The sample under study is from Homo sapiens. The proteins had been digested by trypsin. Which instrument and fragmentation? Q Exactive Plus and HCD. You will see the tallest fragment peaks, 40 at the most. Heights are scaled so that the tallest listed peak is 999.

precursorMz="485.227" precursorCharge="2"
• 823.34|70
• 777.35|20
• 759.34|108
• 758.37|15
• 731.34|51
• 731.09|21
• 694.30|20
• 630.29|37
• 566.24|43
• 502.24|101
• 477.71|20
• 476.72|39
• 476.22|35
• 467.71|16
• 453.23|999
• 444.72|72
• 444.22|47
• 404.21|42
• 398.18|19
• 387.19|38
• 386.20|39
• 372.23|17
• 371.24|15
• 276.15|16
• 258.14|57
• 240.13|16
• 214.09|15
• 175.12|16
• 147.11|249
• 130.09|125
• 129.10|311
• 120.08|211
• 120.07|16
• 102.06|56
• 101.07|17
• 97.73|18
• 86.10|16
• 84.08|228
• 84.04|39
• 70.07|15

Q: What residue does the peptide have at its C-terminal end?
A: Lysine [K].

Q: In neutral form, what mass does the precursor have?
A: A neutral mass of 968.439 Da follows from (m/z − 1.00728) × 2.

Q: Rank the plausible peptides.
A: FM[Oxidation]RDQEK
Confidence in the match: 95%

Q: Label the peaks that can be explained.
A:
| m/z | ion |
|---|---|
| 147.11 | y1 |
| 276.15 | y2 |
| 404.21 | y3 |
| 566.24 | b4 |
| 694.30 | b5 |
| 823.34 | b6 |
| 129.10 | y1-H2O |
| 130.09 | y1-NH3 |
| 258.14 | y2-H2O |
| 386.20 | y3-H2O |
| 387.19 | y3-NH3 |
| 758.37 | y6-CH4SO |
| 502.24 | b4-CH4SO |
| 630.29 | b5-CH4SO |
| 759.34 | b6-CH4SO |
| 453.23 | parent-CH4SO²⁺ |
| 476.22 | parent-H2O²⁺ |
| 476.72 | parent-NH3²⁺ |
| 84.04 | imm. E-H2O |
| 84.08 | imm. K-NH3 |
| 101.07 | imm. Q |
| 102.06 | imm. E |
| 120.08 | imm. F |

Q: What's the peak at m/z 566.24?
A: Ion b4 is the peak at m/z 566.24: the first 4 residues (FMRD), charge 1+.

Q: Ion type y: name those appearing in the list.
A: y1, y2 and y3.

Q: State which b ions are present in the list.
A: b4, b5 and b6.